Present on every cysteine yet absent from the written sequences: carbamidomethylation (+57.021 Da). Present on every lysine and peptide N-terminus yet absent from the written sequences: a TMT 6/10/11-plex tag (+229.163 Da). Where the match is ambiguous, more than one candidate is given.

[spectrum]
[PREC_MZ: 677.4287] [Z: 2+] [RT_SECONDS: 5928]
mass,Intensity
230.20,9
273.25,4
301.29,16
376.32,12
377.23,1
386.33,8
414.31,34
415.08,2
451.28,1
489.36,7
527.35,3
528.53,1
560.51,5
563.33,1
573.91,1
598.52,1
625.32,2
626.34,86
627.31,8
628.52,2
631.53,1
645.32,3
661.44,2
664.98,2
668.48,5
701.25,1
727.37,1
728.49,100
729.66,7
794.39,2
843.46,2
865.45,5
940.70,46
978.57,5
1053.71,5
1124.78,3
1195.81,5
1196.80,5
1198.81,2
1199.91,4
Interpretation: ALPDPAAIK [99%]
Formula: C57[13C]8H110N12[15N]2O16; Calculated monoisotopic mass: 1352.8433 Da; Protein match: AB-hydrolase YheT (PAPYR_4699, A0ABQ8UM90); Location: 345-353; Order not fixed by the main ion series: P3-D4, P5-A6
Assigned peaks:
273.25: a1
301.29: b1
376.32: y1
377.23: y1 iso1
386.33: a2
414.31: b2
489.36: y2
527.35: y8 2+
560.51: y3
626.34: b4
627.31: b4 iso1
668.48: precursor-H2O 2+
728.49: y5
729.66: y5 iso1
865.45: b7
940.70: y7
978.57: b8
1053.71: y8

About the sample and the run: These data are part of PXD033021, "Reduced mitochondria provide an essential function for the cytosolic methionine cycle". organism=Paratrimastix pyriformis. Conditions of this sample: material: cells; tmt channels: differential centrifugation subcellular fractions (LOPIT). Enzymatic digestion was performed using trypsin. Acquisition details: instrument Orbitrap Fusion, fragmentation CID. Expect fragment mass errors of up to 0.5 m/z.